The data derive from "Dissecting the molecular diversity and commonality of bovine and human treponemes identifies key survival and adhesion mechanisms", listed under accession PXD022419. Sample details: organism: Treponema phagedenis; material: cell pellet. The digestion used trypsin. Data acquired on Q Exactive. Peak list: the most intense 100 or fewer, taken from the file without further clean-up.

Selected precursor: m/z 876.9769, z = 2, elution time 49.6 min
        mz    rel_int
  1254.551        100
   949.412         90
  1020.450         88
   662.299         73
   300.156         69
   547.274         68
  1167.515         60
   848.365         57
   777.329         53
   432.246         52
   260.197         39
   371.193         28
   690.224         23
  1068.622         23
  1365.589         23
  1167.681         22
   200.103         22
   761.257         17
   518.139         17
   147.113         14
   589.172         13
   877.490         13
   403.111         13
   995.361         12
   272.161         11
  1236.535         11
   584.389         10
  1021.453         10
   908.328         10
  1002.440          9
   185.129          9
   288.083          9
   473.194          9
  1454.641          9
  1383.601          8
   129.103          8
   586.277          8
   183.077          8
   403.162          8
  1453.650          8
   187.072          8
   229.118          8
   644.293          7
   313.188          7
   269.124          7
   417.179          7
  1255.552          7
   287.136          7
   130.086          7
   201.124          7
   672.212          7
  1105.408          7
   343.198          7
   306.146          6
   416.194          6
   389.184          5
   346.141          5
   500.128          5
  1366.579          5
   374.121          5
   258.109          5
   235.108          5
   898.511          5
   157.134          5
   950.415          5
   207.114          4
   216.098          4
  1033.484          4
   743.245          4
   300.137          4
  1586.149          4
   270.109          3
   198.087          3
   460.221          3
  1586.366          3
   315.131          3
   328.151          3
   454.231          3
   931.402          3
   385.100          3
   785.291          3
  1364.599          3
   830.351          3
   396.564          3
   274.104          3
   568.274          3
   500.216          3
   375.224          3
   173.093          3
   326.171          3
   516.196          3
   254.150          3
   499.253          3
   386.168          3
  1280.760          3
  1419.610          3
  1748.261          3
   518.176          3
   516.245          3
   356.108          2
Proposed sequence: EDEVIVGLQADAPLKR
Estimated confidence: 90%
Also possible: none in contention
PTMs: none; Molecular formula: C76H129N21O26; Calculated mass: 1751.9418 Da; Error: -1.4 ppm; Share of listed intensity explained: 6%; Residues the ladder does not order: E1-E3, G7-L8, Q9-D11, A12-R16
Interpreted peaks: 584.389 (y5), 898.511 (y8), 1068.622 (y10), 1167.681 (y11), 1280.760 (y12), 374.121 (b3), 473.194 (b4), 586.277 (b5), 356.108 (b3-H2O)
Likely co-fragmented peptide: ADIAQSFATADDDGDIK, 2+, precursor 876.90. Ions: 147.113 (y1), 187.072 (b2), 260.197 (y2), 300.156 (b3), 371.193 (b4), 375.224 (y3), 432.246 (y4), 499.253 (b5), 547.274 (y5), 662.299 (y6), 777.329 (y7), 848.365 (y8), 949.412 (y9), 1020.450 (y10), 1167.515 (y11), 1254.551 (y12), 1453.650 (y14)